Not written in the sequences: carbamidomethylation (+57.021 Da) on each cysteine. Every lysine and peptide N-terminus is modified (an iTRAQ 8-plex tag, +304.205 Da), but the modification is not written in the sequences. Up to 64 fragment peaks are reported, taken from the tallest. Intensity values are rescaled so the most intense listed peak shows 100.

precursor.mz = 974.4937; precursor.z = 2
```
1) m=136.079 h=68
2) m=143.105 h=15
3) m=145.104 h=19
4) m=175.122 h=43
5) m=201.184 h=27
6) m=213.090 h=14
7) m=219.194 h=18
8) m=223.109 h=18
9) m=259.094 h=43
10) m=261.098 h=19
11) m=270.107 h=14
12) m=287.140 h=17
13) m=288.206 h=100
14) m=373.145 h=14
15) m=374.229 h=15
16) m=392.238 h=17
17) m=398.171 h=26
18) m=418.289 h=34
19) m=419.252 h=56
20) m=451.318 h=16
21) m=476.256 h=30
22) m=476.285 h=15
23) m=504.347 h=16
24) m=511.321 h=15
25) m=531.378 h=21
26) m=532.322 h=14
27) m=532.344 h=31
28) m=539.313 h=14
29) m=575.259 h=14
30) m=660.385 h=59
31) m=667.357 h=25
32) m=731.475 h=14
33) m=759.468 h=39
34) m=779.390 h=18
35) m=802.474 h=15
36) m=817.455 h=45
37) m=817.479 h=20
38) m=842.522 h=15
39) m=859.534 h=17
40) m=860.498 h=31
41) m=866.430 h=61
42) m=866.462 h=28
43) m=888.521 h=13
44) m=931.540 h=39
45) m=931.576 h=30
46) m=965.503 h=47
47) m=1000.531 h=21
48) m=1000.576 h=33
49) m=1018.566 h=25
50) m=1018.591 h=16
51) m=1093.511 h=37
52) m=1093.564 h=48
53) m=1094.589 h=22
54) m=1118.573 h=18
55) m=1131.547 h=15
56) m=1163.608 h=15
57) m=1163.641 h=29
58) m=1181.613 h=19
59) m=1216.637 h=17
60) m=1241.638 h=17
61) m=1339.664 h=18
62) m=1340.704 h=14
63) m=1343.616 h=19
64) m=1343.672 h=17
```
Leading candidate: SFQYVSDLVEGLMR (0.90)
Modifications: only the fixed ones
Theoretical neutral mass: 1947.0079 Da
Precursor mass error: -18.0 ppm
Explained intensity: 17%
Cleavages seen: 8 of 13
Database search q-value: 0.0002
Labelled peaks:
```
1) m=136.079 h=68 "n/a"
2) m=143.105 h=15 "n/a"
3) m=145.104 h=19 "n/a"
4) m=175.122 h=43 "y1"
5) m=201.184 h=27 "n/a"
6) m=213.090 h=14 "n/a"
7) m=219.194 h=18 "n/a"
8) m=223.109 h=18 "n/a"
9) m=259.094 h=43 "n/a"
10) m=261.098 h=19 "n/a"
11) m=270.107 h=14 "n/a"
12) m=287.140 h=17 "n/a"
13) m=288.206 h=100 "n/a"
14) m=373.145 h=14 "n/a"
15) m=374.229 h=15 "n/a"
16) m=392.238 h=17 "b1"
17) m=398.171 h=26 "n/a"
18) m=418.289 h=34 "n/a"
19) m=419.252 h=56 "n/a"
20) m=451.318 h=16 "n/a"
21) m=476.256 h=30 "y4"
22) m=476.285 h=15 "n/a"
23) m=504.347 h=16 "n/a"
24) m=511.321 h=15 "a2"
25) m=531.378 h=21 "n/a"
26) m=532.322 h=14 "n/a"
27) m=532.344 h=31 "n/a"
28) m=539.313 h=14 "b2"
29) m=575.259 h=14 "n/a"
30) m=660.385 h=59 "n/a"
31) m=667.357 h=25 "b3"
32) m=731.475 h=14 "n/a"
33) m=759.468 h=39 "n/a"
34) m=779.390 h=18 "n/a"
35) m=802.474 h=15 "n/a"
36) m=817.455 h=45 "y7"
37) m=817.479 h=20 "n/a"
38) m=842.522 h=15 "n/a"
39) m=859.534 h=17 "n/a"
40) m=860.498 h=31 "n/a"
41) m=866.430 h=61 "n/a"
42) m=866.462 h=28 "n/a"
43) m=888.521 h=13 "n/a"
44) m=931.540 h=39 "n/a"
45) m=931.576 h=30 "n/a"
46) m=965.503 h=47 "parent-H2O²⁺"
47) m=1000.531 h=21 "n/a"
48) m=1000.576 h=33 "n/a"
49) m=1018.566 h=25 "n/a"
50) m=1018.591 h=16 "n/a"
51) m=1093.511 h=37 "n/a"
52) m=1093.564 h=48 "n/a"
53) m=1094.589 h=22 "n/a"
54) m=1118.573 h=18 "y10"
55) m=1131.547 h=15 "b7"
56) m=1163.608 h=15 "n/a"
57) m=1163.641 h=29 "n/a"
58) m=1181.613 h=19 "n/a"
59) m=1216.637 h=17 "n/a"
60) m=1241.638 h=17 "n/a"
61) m=1339.664 h=18 "n/a"
62) m=1340.704 h=14 "n/a"
63) m=1343.616 h=19 "n/a"
64) m=1343.672 h=17 "b9"
```
Probable second peptide in the scan: NLQVTASYPDGQSYQVSYNVDLR, charge 3, m/z 974.48; its peaks: b3 660.385, y6 779.390, b5 860.498, y7 866.430, b6 931.540, b7 1018.566

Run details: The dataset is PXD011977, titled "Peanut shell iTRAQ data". Species: Arachis hypogaea. Experimental condition: run type: fraction series; material: shell; extract: high-pH reversed-phase peptide fraction; itraq channels: mixed treatment conditions. The enzyme used for digestion was trypsin. Tandem mass spectra were obtained on TripleTOF 5600.